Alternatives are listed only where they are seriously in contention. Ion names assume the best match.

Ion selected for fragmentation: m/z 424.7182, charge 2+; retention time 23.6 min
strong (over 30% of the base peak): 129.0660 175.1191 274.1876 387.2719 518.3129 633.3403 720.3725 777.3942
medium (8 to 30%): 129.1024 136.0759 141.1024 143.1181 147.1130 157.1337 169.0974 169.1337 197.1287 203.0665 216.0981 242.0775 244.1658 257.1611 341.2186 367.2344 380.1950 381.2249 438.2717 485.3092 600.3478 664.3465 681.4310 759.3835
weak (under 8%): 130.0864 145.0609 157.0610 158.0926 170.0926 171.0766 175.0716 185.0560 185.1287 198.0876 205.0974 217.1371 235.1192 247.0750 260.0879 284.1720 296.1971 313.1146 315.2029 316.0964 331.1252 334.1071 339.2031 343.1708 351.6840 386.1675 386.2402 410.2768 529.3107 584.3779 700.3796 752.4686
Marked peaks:
175.1191	y1+ +R
274.1876	y2+ +V
387.2719	y3+ +I
518.3129	y4+ +M
633.3403	y5+ +D
720.3725	y6+ +S
777.3942	y7+ +G
129.0660	b2+ +AG
216.0981	b3+ +S
331.1252	b4+ +D
158.0926	y1-NH3+
257.1611	y2-NH3+
351.6840	y6-H2O++
759.3835	y7-H2O+
380.1950	y7-H2O++
198.0876	b3-H2O+
313.1146	b4-H2O+
145.0609	int. GS
175.0716	int. SD-CO
185.0560	int. SD-H2O
203.0665	int. SD
242.0775	int. GSD-H2O
247.0750	int. DM
260.0879	int. GSD
316.0964	int. SDM-H2O
334.1071	int. SDM
Shortlist:
#1 AGSDMIVR (prob. 99%)
PTMs: none; Calculated monoisotopic mass: 847.4222 Da; Share of listed intensity explained: 63%; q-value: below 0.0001; Source protein: dTDP-glucose 4,6-dehydratase (rfbB1, A0AA86AMZ8); Species: Sulfurospirillum multivorans; Neutral mass: 847.422 Da; Residues whose order the peaks leave open: none

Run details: Species in the dataset: Sulfurospirillum multivorans and Sulfurospirillum cavolei NBRC 109482. Peptides were produced with trypsin as the protease. Precursors were fragmented using HCD; instrument: Orbitrap Fusion.